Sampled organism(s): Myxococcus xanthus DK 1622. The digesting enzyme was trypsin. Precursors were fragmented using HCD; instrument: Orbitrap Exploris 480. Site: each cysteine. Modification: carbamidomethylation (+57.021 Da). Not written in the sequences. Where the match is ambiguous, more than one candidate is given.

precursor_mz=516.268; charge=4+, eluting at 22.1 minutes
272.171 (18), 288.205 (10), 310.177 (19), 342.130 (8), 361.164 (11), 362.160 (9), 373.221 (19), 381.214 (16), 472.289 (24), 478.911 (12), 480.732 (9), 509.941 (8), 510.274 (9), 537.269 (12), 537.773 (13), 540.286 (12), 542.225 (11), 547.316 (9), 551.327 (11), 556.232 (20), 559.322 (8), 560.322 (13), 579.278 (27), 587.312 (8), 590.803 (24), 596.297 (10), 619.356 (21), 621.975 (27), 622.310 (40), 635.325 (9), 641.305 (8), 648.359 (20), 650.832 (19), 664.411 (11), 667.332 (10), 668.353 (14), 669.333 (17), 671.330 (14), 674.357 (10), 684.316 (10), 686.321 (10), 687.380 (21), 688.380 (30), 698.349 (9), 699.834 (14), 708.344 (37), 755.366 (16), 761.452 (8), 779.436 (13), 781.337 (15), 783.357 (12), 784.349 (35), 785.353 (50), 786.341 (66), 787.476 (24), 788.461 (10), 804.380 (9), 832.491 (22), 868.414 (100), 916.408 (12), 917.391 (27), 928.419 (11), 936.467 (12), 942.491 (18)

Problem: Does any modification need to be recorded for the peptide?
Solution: None to report.

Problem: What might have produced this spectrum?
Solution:
1) VVKPEDVDTHYDLGIAYK [99%]

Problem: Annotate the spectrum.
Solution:
310.177 y_2
342.130 internal PED
381.214 y_3
540.286 y_9^2
551.327 y_5
579.278 y_15^3
590.803 y_10^2
621.975 y_16^3
622.310 y_16^3+i
664.411 y_6
668.353 b_6
699.834 b_12^2
755.366 y_13^2
779.436 y_7
868.414 y_15^2
942.491 y_8